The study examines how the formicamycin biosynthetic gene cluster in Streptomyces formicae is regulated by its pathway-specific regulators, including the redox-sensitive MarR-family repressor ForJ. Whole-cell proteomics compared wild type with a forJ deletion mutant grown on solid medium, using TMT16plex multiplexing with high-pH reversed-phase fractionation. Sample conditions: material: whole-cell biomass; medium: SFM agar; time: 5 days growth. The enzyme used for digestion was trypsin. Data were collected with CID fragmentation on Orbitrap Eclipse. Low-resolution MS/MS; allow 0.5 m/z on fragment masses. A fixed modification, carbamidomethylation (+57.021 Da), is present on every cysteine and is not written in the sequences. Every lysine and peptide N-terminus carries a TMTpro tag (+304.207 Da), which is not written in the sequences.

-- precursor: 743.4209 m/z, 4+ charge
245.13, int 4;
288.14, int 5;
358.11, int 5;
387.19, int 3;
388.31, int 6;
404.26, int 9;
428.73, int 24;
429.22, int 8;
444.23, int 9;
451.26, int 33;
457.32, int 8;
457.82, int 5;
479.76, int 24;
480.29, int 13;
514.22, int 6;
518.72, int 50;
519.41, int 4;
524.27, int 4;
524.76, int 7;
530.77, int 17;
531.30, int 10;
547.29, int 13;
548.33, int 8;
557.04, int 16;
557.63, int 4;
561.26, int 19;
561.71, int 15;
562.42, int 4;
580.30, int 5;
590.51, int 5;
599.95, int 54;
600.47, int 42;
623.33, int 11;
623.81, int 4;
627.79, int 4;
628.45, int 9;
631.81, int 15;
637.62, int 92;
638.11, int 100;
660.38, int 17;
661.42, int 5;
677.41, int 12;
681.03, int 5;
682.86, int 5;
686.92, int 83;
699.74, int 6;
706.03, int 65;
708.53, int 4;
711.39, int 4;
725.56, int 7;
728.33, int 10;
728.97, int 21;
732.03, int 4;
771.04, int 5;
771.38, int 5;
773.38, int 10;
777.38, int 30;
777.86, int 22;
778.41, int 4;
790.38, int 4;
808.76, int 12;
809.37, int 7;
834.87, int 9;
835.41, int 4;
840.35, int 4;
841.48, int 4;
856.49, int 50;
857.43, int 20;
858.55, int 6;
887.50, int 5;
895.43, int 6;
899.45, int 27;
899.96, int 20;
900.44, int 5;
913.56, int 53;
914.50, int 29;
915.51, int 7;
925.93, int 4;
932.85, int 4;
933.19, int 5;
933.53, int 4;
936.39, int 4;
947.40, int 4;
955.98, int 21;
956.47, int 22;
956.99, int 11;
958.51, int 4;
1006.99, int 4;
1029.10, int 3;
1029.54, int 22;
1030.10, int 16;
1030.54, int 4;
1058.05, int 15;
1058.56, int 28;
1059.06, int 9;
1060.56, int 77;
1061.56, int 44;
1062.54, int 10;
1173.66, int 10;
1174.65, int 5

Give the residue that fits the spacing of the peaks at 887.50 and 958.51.
The difference is 71.01, which corresponds to alanine (A), residue mass 71.04.

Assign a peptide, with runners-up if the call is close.
VPVTADAYKDEIFGPVLCVLR
Probability correct: 99%

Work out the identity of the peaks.
288.14 [y2+] | 387.19 [y3+] | 404.26 [b1+] | 428.73 [y7++] | 457.32 [y8++] | 530.77 [y9++] | 547.29 [y4+] | 600.47 [b3+] | 660.38 [y5+] | 661.42 [y5+ 13C] | 777.38 [b9++] | 834.87 [b10++] | 856.49 [y7+] | 857.43 [y7+ 13C] | 887.50 [b6+] | 899.45 [b11++] | 913.56 [y8+] | 914.50 [y8+ 13C] | 955.98 [b12++] | 958.51 [b7+] | 1029.54 [b13++] | 1058.56 [b14++] | 1060.56 [y9+] | 1061.56 [y9+ 13C] | 1173.66 [y10+] | 1174.65 [y10+ 13C]

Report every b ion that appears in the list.
b1, b3, b6, b7, b9, b10, b11, b12, b13 and b14.

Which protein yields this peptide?
methylmalonate-semialdehyde dehydrogenase (CoA acylating) (KY5_2882c, A0A291Q7Y1), residues 373 to 393.